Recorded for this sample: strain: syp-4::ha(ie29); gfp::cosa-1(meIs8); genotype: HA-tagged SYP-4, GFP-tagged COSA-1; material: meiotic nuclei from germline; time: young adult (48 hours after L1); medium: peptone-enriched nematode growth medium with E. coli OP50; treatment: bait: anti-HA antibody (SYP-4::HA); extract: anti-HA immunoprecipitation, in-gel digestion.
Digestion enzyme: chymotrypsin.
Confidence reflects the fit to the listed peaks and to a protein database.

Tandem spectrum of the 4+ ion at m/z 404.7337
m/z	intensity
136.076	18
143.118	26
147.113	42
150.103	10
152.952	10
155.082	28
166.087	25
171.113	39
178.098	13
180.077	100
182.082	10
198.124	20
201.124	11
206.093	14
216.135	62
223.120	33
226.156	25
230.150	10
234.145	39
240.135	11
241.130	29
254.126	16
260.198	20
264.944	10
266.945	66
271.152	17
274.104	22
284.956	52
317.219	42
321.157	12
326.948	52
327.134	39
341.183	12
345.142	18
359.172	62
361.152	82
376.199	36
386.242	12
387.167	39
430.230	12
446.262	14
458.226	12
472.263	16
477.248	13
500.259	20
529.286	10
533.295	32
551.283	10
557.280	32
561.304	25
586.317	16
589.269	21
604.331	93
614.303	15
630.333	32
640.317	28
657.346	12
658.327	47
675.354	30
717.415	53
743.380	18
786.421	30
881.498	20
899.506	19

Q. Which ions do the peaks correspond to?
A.
- 147.113: y1
- 260.198: y2
- 317.219: y3
- 446.262: y4
- 533.295: y5
- 586.317: y6-H2O
- 604.331: y6
- 717.415: y7
- 881.498: b8-H2O
- 899.506: b8

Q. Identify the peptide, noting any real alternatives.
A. INRTQGTKIASEGLK
Estimated probability: 99%
Lower-ranked matches: none

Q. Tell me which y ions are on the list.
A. y1, y2, y3, y4, y5, y6 and y7.

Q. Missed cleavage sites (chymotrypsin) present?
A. missed=1; after L14.